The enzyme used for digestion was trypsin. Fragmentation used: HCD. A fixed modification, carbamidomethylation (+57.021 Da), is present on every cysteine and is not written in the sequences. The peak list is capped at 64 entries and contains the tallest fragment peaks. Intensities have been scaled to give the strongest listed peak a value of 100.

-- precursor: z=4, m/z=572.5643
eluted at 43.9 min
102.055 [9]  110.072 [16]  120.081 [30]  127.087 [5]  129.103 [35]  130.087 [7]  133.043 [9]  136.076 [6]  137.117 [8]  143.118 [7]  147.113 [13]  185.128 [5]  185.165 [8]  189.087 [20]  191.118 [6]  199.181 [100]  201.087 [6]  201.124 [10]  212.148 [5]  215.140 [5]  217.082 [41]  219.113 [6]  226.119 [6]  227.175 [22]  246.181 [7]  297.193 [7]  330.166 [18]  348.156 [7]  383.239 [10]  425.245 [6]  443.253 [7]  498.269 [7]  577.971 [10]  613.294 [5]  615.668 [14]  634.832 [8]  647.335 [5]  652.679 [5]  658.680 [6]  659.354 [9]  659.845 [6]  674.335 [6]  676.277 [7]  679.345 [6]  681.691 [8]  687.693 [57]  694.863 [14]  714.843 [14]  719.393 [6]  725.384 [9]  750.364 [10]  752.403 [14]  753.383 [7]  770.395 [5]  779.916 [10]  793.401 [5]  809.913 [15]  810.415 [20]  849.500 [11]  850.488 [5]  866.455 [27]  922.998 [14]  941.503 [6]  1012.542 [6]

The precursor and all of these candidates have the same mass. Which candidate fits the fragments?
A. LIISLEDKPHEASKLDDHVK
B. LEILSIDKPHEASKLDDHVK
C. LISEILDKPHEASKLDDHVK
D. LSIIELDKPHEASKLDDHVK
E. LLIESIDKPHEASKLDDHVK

Answer C: LISEILDKPHEASKLDDHVK.

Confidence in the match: near certain, 99%
Peak annotations: 147.113 is y1, 246.181 is y2, 383.239 is y3, 498.269 is y4, 613.294 is y5, 941.503 is y8, 1012.542 is y9, 752.403 is y13²⁺, 809.913 is y14²⁺, 866.455 is y15²⁺, 577.971 is y15³⁺, 922.998 is y16²⁺, 615.668 is y16³⁺, 658.680 is y17³⁺, 687.693 is y18³⁺, 725.384 is y19³⁺, 227.175 is b2, 443.253 is b4, 129.103 is y1-H2O, 130.087 is y1-NH3, 679.345 is y12-H2O²⁺, 199.181 is a2, 189.087 is internal-SE-CO, 201.087 is internal-EA, 201.124 is internal-IS, 217.082 is internal-SE, 330.166 is internal-ISE, 102.055 is immonium E, 110.072 is immonium H, 810.415 is y14²⁺ isotope